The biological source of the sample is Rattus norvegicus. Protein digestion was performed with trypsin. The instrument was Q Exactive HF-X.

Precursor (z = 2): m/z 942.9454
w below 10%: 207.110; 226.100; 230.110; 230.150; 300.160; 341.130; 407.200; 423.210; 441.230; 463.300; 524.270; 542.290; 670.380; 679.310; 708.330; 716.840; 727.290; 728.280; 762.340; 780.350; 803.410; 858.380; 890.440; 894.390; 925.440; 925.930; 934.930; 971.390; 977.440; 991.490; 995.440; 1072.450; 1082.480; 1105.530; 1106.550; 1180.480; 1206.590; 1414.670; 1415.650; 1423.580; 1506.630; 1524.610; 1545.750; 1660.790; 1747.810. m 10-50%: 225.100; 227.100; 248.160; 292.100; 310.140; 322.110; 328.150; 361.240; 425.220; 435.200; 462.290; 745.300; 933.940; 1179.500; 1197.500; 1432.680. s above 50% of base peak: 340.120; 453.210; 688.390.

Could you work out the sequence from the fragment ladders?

Converting the precursor at m/z 942.9454 (2+) to neutral mass gives 1883.876 Da.

y series (read from the C-terminus; start 19.018, water plus a proton):
y2 248.160: +229.142 = a mass that would fit K + T
y3 361.240: +113.080 = L/I
y4 462.290: +101.050 = T
y6 688.390: +226.100 = a mass that would fit E + P
y7 803.410: +115.020 = D
y8 890.440: +87.030 = S
y9 991.490: +101.050 = T
y10 1105.530: +114.040 = N
y11 1206.590: +101.060 = T
y13 1432.680: +226.090 = a mass that would fit E + P
y14 1545.750: +113.070 = L/I
y15 1660.790: +115.040 = D
y16 1747.810: +87.020 = S
MH+ minus the last y ion: 137.07 = H

Take a proton (1.007) as the start and read the b series from the N-terminus:
b2 225.100: +224.093 = a mass that would fit H + S
b3 340.120: +115.020 = D
b4 453.210: +113.090 = L/I
b6 679.310: +226.100 = a mass that would fit E + P
b7 780.350: +101.040 = T
b8 894.390: +114.040 = N
b9 995.440: +101.050 = T
b10 1082.480: +87.040 = S
b11 1197.500: +115.020 = D
b13 1423.580: +226.080 = a mass that would fit E + P

Partial sequence: HSDL<gap 226.100>TNTSD<gap 226.080>TL<gap 229.142>. L is written for L/I.

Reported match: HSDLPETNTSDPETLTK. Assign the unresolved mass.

226.100 Da is PE, whose residues add up to 226.095.
226.080 Da is PE, whose residues add up to 226.095.
229.142 Da is TK, whose residues add up to 229.143.
Total: 1883.875 Da calculated, 1883.876 Da from the precursor.

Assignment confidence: almost certain
Ion assignments: 225.100 b2, 227.100 int(PE), 230.150 y2-H2O, 248.160 y2, 310.140 int(PET-H2O), 322.110 b3-H2O, 328.150 int(PET), 340.120 b3, 361.240 y3, 435.200 b4-H2O, 441.230 int(LPET), 453.210 b4, 462.290 y4, 670.380 y6-H2O, 679.310 b6, 688.390 y6, 708.330 y13-NH3 2+, 716.840 y13 2+, 762.340 b7-H2O, 780.350 b7, 803.410 y7, 890.440 y8, 894.390 b8, 933.940 precursor-H2O 2+, 977.440 b9-H2O, 991.490 y9, 995.440 b9, 1082.480 b10, 1105.530 y10, 1179.500 b11-H2O, 1180.480 b11-NH3, 1197.500 b11, 1206.590 y11, 1414.670 y13-H2O, 1415.650 y13-NH3, 1423.580 b13, 1432.680 y13, 1506.630 b14-H2O, 1545.750 y14, 1660.790 y15, 1747.810 y16